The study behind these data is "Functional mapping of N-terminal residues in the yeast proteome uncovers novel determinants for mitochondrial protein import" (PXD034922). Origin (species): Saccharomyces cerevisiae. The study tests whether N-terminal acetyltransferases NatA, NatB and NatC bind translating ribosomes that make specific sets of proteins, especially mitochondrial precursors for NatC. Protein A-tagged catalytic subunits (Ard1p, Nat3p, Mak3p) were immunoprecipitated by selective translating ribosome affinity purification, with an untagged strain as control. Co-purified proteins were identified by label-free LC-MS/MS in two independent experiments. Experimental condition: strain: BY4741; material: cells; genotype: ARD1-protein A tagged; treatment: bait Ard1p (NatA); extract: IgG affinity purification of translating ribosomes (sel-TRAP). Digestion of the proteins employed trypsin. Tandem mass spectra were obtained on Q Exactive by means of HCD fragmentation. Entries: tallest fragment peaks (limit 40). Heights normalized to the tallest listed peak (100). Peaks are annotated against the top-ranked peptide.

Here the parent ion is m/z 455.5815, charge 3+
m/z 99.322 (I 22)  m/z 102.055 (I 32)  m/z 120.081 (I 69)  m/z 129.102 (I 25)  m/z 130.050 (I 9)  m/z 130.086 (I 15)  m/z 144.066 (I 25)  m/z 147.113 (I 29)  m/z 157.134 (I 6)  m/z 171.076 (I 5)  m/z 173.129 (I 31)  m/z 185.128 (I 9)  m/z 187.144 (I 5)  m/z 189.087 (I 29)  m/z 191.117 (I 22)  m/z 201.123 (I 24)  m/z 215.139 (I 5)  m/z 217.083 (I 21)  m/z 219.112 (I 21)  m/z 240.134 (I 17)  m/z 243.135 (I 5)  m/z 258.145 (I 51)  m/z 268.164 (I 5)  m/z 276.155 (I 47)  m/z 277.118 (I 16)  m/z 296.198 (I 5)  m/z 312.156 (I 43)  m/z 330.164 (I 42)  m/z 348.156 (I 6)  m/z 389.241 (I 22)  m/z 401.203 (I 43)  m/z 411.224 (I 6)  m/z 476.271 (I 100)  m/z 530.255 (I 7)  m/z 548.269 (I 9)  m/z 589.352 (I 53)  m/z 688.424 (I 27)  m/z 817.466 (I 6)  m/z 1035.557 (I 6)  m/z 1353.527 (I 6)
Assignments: 147.113 [y1], 276.155 [y2], 389.241 [y3], 476.271 [y4], 589.352 [y5], 688.424 [y6], 817.466 [y7], 1035.557 [y9], 217.083 [b2], 330.164 [b3], 401.203 [b4], 548.269 [b5], 129.102 [y1-H2O], 130.086 [y1-NH3], 258.145 [y2-H2O], 312.156 [b3-H2O], 530.255 [b5-H2O], 189.087 [a2], 157.134 [int(LA-CO)], 173.129 [int(LS-CO)], 185.128 [int(LA)], 187.144 [int(TL-CO)], 191.117 [int(AF-CO)], 201.123 [int(LS)], 215.139 [int(TL)], 219.112 [int(AF)], 243.135 [int(IE)], 277.118 [int(FE)], 348.156 [int(AFE)], 102.055 [immonium E], 120.081 [immonium F]
Call: DTLAFEVLSIEK 99%
Modifications: none; Calculated mass: 1363.7235 Da; Mass error: -0.6 ppm; Matched intensity: 89%; Protein's organism: Saccharomyces cerevisiae; Measured neutral mass: 1363.723 Da; Order not shown by the fragments: D1-T2